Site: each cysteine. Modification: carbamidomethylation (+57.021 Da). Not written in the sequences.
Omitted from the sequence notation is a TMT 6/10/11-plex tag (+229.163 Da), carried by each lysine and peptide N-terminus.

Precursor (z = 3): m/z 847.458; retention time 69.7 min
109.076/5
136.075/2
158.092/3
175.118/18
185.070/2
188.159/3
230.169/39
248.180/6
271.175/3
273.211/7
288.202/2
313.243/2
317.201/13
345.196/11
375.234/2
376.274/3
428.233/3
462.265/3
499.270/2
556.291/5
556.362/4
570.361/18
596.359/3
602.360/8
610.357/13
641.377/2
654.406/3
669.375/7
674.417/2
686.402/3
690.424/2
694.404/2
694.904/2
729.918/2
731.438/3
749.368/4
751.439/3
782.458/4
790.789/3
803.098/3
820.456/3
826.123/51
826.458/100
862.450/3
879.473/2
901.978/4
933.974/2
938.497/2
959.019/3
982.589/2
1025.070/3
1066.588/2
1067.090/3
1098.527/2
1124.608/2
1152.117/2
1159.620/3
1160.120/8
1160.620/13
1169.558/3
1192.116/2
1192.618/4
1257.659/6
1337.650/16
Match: DM(+15.99)AGLLKPAACTM(+31.99)LVSSLR, probable, 90%
Mods: oxidation on M2 and dioxidation on M13
Matched intensity: 66%
Cleavages seen: 11 of 18
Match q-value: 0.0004
Measured neutral mass: 2539.352 Da
Assigned peaks:
109.076/5 ?
136.075/2 ?
158.092/3 y1-NH3
175.118/18 y1
185.070/2 ?
188.159/3 ?
230.169/39 intact tag
248.180/6 ?
271.175/3 y2-NH3
273.211/7 ?
288.202/2 y2
313.243/2 ?
317.201/13 a1
345.196/11 b1
375.234/2 y3
376.274/3 ?
428.233/3 b2-CH4SO
462.265/3 y4
499.270/2 b3-CH4SO
556.291/5 b4-CH4SO
556.362/4 ?
570.361/18 ?
596.359/3 ?
602.360/8 b7 2+
610.357/13 ?
641.377/2 ?
654.406/3 ?
669.375/7 b5-CH4SO
674.417/2 y6
686.402/3 b9 2+
690.424/2 ?
694.404/2 ?
694.904/2 ?
729.918/2 ?
731.438/3 ?
749.368/4 ?
751.439/3 ?
782.458/4 b6-CH4SO
790.789/3 ?
803.098/3 ?
820.456/3 ?
826.123/51 prec-CH4SO 3+
826.458/100 prec-CH4SO 3+ isotope
862.450/3 ?
879.473/2 ?
901.978/4 ?
933.974/2 b13 2+
938.497/2 y8
959.019/3 ?
982.589/2 ?
1025.070/3 y17 2+
1066.588/2 ?
1067.090/3 ?
1098.527/2 y9
1124.608/2 ?
1152.117/2 ?
1159.620/3 ?
1160.120/8 ?
1160.620/13 ?
1169.558/3 y10
1192.116/2 ?
1192.618/4 ?
1257.659/6 ?
1337.650/16 y12

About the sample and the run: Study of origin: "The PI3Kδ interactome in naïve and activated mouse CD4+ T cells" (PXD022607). Organism(s): Mus musculus. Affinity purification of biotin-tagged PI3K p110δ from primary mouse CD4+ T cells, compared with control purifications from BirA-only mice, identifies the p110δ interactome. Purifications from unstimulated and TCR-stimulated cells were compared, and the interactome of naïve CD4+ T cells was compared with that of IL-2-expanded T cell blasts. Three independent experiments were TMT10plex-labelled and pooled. Sample details: material: CD4+ T cell blasts; extract: streptavidin affinity purification; mixed: p110δ-AviTag vs control pull-down, unstimulated vs TCR-stimulated. The proteins were cleaved with trypsin. Setup: Q Exactive Plus, HCD.